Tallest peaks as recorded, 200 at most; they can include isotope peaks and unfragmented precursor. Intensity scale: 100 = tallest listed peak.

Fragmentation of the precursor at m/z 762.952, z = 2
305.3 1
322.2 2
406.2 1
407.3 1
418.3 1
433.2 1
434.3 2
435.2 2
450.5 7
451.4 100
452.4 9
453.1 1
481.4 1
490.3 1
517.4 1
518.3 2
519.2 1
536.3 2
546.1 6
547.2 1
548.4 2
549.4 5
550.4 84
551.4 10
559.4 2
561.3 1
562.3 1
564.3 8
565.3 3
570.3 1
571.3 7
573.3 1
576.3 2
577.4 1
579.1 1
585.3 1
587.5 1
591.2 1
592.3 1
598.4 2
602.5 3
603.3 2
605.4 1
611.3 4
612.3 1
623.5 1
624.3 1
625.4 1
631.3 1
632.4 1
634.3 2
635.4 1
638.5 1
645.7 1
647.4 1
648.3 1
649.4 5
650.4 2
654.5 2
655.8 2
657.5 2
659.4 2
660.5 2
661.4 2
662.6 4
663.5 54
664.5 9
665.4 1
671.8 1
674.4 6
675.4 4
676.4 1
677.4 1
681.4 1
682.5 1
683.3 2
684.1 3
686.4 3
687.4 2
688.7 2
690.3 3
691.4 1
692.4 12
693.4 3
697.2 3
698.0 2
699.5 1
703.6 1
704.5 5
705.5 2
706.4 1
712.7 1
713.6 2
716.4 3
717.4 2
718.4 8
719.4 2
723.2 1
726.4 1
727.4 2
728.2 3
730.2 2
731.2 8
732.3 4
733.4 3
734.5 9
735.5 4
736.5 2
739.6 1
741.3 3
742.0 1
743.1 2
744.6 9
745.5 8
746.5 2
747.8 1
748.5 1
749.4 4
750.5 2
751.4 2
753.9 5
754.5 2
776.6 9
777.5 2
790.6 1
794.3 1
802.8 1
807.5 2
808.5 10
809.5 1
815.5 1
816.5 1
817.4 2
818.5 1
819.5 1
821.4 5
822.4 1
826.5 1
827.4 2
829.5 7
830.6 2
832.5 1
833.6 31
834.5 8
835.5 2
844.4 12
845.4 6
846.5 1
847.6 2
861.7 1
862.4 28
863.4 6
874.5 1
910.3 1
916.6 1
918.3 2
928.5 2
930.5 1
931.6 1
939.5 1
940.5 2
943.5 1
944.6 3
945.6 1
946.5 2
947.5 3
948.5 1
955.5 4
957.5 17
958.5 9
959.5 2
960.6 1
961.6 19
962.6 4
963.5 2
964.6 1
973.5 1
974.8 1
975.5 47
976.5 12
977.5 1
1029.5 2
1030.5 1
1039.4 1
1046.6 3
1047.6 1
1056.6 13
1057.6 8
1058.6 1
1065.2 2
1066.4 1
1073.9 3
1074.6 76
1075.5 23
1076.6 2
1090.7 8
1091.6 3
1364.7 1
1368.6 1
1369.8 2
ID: TGYLEQGLLVK[+304.2071]
Match confidence: confident, 99%
Next best: none found
Explained intensity: 64%
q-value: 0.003
From protein: Cyclic nucleotide-gated channel alpha-1 (CNGA1, P29973)
Location: 217-227
Protein's organism: Homo sapiens
Measured neutral mass: 1523.889 Da
Annotated peaks:
b3+ 322.2
b4+ 435.2
y1+ 451.4
y1+ isotope 452.4
y2+ 550.4
y2+ isotope 551.4
b5+ 564.3
b5+ isotope 565.3
y8++ 602.5
y3+ 663.5
y3+ isotope 664.5
b6-H2O+ 674.4
b6+ 692.4
b6+ isotope 693.4
b7-H2O+ 731.2
b7+ 749.4
b7+ isotope 750.5
y4+ 776.6
y4+ isotope 777.5
y5+ 833.6
b8-H2O+ 844.4
b8+ 862.4
b8+ isotope 863.4
y6-NH3+ 944.6
y6-NH3+ isotope 945.6
a9+ 947.5
b9-H2O+ 957.5
y6+ 961.6
y6+ isotope 962.6
b9+ 975.5
b9+ isotope 976.5
a10+ 1046.6
b10-H2O+ 1056.6
b10+ 1074.6
b10+ isotope 1075.5
y7+ 1090.7
y7+ isotope 1091.6

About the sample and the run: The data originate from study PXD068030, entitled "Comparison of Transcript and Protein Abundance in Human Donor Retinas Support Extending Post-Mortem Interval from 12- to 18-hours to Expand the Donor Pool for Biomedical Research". The sample was sourced from Homo sapiens. The sample: material: retina (macular punch inferior to fovea); mixed in multiplex: post-mortem interval 12 h and 18 h, 7 donors; fraction: high pH fraction 23% acetonitrile. Cleaved with trypsin. The mass spectrometer used was Orbitrap Eclipse, with CID as the fragmentation method. The fragment scans are low resolution (about ±0.5 m/z).